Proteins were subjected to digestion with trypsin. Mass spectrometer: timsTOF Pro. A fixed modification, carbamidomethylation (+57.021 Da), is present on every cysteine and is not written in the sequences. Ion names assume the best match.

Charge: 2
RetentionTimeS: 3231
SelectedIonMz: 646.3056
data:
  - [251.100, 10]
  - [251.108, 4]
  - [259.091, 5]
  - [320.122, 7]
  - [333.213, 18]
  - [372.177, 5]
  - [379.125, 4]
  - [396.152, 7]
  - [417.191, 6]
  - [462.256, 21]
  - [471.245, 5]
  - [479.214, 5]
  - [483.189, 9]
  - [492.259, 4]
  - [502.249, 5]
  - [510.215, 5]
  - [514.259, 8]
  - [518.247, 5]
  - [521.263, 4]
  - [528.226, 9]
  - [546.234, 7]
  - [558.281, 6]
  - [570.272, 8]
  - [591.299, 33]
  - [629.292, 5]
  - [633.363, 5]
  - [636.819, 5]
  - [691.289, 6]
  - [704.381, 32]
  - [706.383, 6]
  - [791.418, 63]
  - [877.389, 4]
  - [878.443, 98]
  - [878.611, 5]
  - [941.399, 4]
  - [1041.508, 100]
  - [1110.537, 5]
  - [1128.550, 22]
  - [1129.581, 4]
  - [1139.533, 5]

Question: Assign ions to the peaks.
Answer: 333.213 y3; 462.256 y4; 591.299 y5; 704.381 y6; 791.418 y7; 878.443 y8; 1041.508 y9; 521.263 y9^2; 1128.550 y10; 251.100 b2; 1110.537 y10-18; 396.152 b3-18; 483.189 b4-18; 941.399 b8-18; 259.091 int. EE; 372.177 int. IEE; 471.245 int. IEEV

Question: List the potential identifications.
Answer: YSYSSIEEVSK (prob. 99%)